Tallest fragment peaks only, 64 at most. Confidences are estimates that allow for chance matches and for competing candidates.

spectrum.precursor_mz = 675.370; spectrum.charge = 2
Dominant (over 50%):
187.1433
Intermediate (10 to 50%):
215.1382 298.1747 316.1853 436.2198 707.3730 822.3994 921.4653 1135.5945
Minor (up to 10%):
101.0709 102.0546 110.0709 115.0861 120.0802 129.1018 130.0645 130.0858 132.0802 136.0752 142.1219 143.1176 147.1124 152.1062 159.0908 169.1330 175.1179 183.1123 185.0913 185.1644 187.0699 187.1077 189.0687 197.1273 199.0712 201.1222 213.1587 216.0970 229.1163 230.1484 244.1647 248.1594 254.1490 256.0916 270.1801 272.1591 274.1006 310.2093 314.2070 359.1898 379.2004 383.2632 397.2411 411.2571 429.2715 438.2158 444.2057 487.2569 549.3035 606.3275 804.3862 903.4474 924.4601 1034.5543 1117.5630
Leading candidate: TLTLVDTGIGMTK
How sure: possible
Not ruled out: TLTIVDTGIGMTK [possible]
Assignments for the first candidate: 129.10 = y1-H2O; 130.09 = y1-NH3; 147.11 = y1; 185.16 = internal LV-CO; 187.14 = a2; 189.07 = internal GM; 197.13 = b2-H2O; 213.16 = internal LV; 215.14 = b2; 230.15 = y2-H2O; 248.16 = y2; 254.15 = internal TGI-H2O; 256.09 = internal DTG-H2O; 272.16 = internal TGI; 274.10 = internal DTG; 298.17 = b3-H2O; 314.21 = internal TLV; 316.19 = b3; 379.20 = y3; 411.26 = b4-H2O; 429.27 = b4; 436.22 = y4; 549.30 = y5; 606.33 = y6; 707.37 = y7; 804.39 = y8-H2O; 822.40 = y8; 903.45 = y9-H2O; 921.47 = y9; 1034.55 = y10; 1135.59 = y11

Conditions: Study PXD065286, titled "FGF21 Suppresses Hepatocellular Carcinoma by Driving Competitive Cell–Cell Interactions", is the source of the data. The sample material stems from Canis lupus familiaris. Sample conditions: strain: MDCK; material: cells; genotype: FLAG-tagged ASK1 stable expression with tetracycline-inducible Scrib shRNA; extract: biotin switch, anti-FLAG immunoprecipitation of ASK1, trypsin digest. The protease here was trypsin. The experiment used Q Exactive as its mass spectrometer.